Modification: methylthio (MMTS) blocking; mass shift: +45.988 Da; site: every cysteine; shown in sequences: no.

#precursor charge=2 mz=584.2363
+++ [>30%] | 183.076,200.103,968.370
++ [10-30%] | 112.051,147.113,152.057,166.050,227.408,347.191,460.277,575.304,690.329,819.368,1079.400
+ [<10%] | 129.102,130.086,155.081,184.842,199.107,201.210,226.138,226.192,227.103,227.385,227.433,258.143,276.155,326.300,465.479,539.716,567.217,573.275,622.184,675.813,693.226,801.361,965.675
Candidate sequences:
1) AQCEDDLAEK: 99%
PTMs: only the fixed ones
Monoisotopic mass: 1166.4584 Da
Explained intensity: 72%
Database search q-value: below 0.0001
Protein: Aspartyl/asparaginyl beta-hydroxylase (ASPH, Q12797)
Observed mass: 1166.458 Da
Order not shown by the fragments: A1-Q2
Explained peaks: {"129.102": "y1-H2O+", "130.086": "y1-NH3+", "147.113": "y1+", "183.076": "b2-NH3+", "200.103": "b2+", "258.143": "y2-H2O+", "276.155": "y2+", "347.191": "y3+", "460.277": "y4+", "539.716": "y9-H2O++", "575.304": "y5+", "690.329": "y6+", "801.361": "y7-H2O+", "819.368": "y7+", "968.370": "y8+", "1079.400": "y9-NH3+"}

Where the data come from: The sample originates from Homo sapiens. Sample details: strain: HEK293T; material: whole-cell lysate; extract: none (whole-cell digest); pool: Control-PEROXO and HA-PEROXO cells combined, high pH fractionated. The proteins underwent trypsin digestion. Run on Q Exactive HF-X.